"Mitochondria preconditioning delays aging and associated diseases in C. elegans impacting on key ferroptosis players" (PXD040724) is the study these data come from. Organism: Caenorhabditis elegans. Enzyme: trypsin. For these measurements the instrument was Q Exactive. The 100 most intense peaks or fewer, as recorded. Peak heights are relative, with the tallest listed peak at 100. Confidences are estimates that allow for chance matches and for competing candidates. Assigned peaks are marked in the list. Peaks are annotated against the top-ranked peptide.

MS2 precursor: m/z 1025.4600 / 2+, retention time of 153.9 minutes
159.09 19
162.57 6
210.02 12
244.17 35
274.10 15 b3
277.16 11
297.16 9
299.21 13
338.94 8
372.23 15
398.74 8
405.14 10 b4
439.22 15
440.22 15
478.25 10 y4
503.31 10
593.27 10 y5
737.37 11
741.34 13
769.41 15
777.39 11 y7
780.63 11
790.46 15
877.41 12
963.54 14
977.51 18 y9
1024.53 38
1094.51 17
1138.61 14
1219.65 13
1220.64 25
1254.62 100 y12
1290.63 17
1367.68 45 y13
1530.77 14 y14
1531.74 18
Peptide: SDAMDYIGGYTVALDMTAR
Confidence: high
Close rivals: none
Monoisotopic mass: 2048.9183 Da | Intensity explained: 36% | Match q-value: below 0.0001 | Species: Caenorhabditis elegans | Measured neutral mass: 2048.905 Da | Order not fixed by the main ion series: S1-A3, G8-Y10, T11-V12, A13-L14, M16-R19